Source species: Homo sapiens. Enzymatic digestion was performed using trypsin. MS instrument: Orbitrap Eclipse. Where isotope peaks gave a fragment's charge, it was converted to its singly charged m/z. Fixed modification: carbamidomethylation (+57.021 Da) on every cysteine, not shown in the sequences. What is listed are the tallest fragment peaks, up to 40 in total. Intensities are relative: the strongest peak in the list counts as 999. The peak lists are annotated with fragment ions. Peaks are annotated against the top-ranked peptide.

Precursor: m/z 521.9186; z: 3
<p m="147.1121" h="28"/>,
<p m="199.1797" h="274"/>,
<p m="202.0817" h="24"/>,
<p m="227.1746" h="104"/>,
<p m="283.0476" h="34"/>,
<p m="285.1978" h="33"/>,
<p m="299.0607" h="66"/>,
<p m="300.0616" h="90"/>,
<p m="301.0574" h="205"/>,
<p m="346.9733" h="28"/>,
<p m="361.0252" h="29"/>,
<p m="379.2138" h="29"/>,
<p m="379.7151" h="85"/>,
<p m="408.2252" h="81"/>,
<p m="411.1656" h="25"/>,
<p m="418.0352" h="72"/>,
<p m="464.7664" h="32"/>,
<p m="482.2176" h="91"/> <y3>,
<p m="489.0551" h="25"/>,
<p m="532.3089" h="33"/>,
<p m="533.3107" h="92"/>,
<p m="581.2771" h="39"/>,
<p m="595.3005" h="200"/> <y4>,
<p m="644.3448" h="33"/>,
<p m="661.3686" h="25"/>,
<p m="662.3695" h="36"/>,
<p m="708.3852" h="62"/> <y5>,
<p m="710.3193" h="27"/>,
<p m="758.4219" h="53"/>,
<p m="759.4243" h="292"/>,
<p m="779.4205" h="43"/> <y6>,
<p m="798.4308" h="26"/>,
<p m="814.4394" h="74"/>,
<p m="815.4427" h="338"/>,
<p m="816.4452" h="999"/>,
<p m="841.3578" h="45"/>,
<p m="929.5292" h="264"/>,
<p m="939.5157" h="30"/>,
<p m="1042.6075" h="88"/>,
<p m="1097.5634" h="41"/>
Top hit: EHKM(+15.99)DQAIIFCR
Conf.: high, 90%
Alternatives: none in contention
PTMs: oxidation on M4
Formula: C66H106N20O20S2
Calculated monoisotopic mass: 1562.7334 Da
Error: +0.4 ppm
Intensity explained: 9%
Bonds covered: 4 of 11
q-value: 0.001
Protein match: ATP-dependent RNA helicase DDX1 (DDX1, Q92499)
Protein positions: 503-514
Species: Homo sapiens
Measured neutral mass: 1562.734 Da